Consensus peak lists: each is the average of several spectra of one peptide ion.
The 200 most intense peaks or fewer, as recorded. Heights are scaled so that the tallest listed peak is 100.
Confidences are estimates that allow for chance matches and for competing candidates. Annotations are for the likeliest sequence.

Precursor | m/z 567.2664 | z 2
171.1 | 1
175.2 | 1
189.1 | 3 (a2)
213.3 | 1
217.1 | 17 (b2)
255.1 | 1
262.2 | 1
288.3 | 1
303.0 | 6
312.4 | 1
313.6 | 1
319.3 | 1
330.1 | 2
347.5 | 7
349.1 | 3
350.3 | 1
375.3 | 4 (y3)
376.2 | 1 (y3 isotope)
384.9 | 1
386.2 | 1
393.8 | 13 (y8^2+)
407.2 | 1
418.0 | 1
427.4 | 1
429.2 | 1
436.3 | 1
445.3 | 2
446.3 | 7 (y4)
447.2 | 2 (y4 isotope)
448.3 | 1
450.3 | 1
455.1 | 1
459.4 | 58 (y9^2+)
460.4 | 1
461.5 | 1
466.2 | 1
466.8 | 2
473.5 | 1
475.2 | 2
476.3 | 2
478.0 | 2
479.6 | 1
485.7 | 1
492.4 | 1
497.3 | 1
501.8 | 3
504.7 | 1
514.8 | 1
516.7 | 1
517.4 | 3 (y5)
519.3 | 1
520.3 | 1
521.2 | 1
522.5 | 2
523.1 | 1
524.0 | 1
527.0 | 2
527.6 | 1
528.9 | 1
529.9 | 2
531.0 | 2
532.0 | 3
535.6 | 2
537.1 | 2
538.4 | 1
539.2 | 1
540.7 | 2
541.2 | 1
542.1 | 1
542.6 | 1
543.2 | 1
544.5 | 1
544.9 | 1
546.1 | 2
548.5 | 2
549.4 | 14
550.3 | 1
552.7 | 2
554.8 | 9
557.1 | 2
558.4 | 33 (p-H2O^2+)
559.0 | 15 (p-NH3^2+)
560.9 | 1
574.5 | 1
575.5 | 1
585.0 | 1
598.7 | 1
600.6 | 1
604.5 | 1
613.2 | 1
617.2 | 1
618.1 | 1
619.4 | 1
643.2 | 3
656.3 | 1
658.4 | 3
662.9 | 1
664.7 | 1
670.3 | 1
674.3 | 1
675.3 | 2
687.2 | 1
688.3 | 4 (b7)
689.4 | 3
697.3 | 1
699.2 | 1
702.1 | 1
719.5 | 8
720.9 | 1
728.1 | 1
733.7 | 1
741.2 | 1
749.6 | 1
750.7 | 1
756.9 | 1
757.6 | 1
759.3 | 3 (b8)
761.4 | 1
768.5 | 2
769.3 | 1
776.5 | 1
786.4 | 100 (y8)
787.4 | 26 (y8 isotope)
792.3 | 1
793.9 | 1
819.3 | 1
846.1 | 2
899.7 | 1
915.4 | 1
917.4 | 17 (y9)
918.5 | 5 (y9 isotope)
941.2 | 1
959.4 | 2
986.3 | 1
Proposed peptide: SEMPDGAASLR
How sure: near certain
Modified residues: none; Intensity explained: 64%; Species: Escherichia coli

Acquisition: Species sampled: Escherichia coli. Fragmentation type: CID. Fragment m/z values are accurate only to about 0.5.